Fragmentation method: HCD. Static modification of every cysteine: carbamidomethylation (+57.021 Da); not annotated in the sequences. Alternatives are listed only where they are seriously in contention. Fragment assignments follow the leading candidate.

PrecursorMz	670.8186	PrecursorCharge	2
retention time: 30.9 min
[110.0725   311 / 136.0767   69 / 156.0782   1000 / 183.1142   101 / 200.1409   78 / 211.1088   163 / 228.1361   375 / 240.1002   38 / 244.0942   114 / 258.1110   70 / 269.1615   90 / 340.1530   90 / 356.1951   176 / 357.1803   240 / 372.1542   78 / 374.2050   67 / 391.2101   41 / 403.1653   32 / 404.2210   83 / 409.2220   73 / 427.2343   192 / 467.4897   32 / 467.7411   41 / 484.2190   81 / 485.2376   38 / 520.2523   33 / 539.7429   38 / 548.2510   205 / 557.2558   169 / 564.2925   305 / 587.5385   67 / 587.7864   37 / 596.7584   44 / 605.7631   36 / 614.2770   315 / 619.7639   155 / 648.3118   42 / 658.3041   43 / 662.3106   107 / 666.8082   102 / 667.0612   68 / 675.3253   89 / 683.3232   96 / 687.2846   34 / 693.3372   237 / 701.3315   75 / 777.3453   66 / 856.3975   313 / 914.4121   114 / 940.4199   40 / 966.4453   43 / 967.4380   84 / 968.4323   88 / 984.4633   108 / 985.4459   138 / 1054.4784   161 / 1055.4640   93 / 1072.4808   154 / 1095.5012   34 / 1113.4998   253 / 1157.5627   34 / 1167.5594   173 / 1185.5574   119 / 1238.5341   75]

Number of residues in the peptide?
11 residues long.

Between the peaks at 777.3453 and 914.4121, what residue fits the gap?
The step is 137.0668; histidine (H) has residue mass 137.0589 and matches it.

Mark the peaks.
156.0782	y1
269.1615	y2
356.1951	y3
427.2343	y4
564.2925	y5
693.3372	y6
856.3975	y7
984.4633	y8
1113.4998	y9
557.2558	y9^2+
614.2770	y10^2+
228.1361	b2
357.1803	b3
485.2376	b4
648.3118	b5
777.3453	b6
914.4121	b7
985.4459	b8
1072.4808	b9
1185.5574	b10
409.2220	y4-18
675.3253	y6-18
966.4453	y8-18
1095.5012	y9-18
548.2510	y9-18^2+
605.7631	y10-17^2+
211.1088	b2-17
340.1530	b3-17
967.4380	b8-18
968.4323	b8-17
484.2190	b8-18^2+
1054.4784	b9-18
1055.4640	b9-17
1167.5594	b10-18
200.1409	a2
1157.5627	a10
662.3106	p-17^2+
240.1002	EQ-18 internal
244.0942	NE internal
258.1110	EQ internal
372.1542	NEQ internal
110.0725	H immonium
136.0767	Y immonium

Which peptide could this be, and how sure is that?
LNEQYEHASIH
Chance of being right: 99%
Also possible: none close

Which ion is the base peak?
The signal at m/z 156.0782 corresponds to y1, namely the last residue (H), charge 1+.